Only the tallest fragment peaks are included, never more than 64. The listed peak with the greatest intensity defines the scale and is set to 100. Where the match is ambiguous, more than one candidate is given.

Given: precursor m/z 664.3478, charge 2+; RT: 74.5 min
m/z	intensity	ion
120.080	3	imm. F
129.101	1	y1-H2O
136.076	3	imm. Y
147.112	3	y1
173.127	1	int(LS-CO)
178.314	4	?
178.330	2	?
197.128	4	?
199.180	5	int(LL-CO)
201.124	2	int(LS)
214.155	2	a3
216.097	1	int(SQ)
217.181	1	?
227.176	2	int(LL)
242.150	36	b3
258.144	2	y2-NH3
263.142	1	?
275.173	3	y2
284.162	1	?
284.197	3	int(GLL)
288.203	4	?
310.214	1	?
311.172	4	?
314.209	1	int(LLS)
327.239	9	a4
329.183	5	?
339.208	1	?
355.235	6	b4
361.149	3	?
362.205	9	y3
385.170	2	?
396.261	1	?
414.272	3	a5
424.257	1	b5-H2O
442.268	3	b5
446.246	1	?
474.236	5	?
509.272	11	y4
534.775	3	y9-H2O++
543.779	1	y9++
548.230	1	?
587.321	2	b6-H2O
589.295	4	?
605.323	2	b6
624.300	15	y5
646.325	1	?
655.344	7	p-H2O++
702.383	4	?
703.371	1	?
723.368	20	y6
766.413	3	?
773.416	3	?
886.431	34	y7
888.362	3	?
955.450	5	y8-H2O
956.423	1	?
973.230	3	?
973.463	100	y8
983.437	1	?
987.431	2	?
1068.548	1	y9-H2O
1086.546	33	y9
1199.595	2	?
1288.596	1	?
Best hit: AGLLSYVDFSQK
Confidence: 0.99
Mods: none
Molecular formula: C61H94N14O19
Precursor mass error: -0.7 ppm
Share of listed intensity explained: 82%
Source protein: Phosphatidyl-N-methylethanolamine N-methyltransferase (FGENESH: predicted gene_3.19, A0A0K3CAN2)
Position in protein: 2-13
Residues the ladder does not order: A1-L3

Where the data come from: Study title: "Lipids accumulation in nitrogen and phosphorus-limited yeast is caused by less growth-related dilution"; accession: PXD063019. The study's record names Yarrowia lipolytica and Rhodotorula toruloides. Conditions of this sample: strain: IFO0880; material: cells; method: label-free data-dependent acquisition, Orbitrap Fusion Lumos. Enzyme: trypsin. Method used for fragmentation: HCD.